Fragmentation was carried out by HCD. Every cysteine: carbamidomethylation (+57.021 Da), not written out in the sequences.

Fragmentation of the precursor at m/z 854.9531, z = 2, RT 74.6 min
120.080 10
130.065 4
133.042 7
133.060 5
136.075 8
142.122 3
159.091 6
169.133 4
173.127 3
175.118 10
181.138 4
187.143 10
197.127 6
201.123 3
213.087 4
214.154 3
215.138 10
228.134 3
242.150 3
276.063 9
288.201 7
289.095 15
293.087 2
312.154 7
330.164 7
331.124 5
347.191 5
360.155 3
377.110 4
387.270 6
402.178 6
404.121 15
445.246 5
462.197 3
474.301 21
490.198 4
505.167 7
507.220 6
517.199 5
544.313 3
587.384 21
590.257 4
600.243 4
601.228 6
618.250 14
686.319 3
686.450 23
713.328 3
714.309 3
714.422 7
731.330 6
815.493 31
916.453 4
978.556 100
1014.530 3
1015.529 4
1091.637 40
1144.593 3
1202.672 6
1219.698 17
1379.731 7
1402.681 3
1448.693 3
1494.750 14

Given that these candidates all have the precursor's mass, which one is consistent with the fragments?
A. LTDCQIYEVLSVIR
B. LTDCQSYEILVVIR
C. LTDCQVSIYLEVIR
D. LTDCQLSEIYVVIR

Choose A, LTDCQIYEVLSVIR.

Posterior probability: 99%
Assigned peaks:
| m/z | ion |
|---|---|
| 133.042 | immonium C(cam) |
| 136.075 | immonium Y |
| 173.127 | int(LS-CO) |
| 175.118 | y1 |
| 187.143 | a2 |
| 197.127 | b2-H2O |
| 201.123 | int(LS) |
| 214.154 | int(QI-CO) |
| 215.138 | b2 |
| 242.150 | int(QI) |
| 276.063 | int(DC) |
| 288.201 | y2 |
| 289.095 | int(CQ) |
| 312.154 | b3-H2O |
| 330.164 | b3 |
| 377.110 | int(TDC) |
| 387.270 | y3 |
| 402.178 | int(CQI) |
| 404.121 | int(DCQ) |
| 462.197 | a4 |
| 474.301 | y4 |
| 490.198 | b4 |
| 505.167 | int(TDCQ) |
| 587.384 | y5 |
| 590.257 | a5 |
| 600.243 | b5-H2O |
| 601.228 | b5-NH3 |
| 618.250 | b5 |
| 686.450 | y6 |
| 713.328 | b6-H2O |
| 714.309 | b6-NH3 |
| 731.330 | b6 |
| 815.493 | y7 |
| 978.556 | y8 |
| 1091.637 | y9 |
| 1202.672 | y10-NH3 |
| 1219.698 | y10 |
| 1379.731 | y11 |
| 1494.750 | y12 |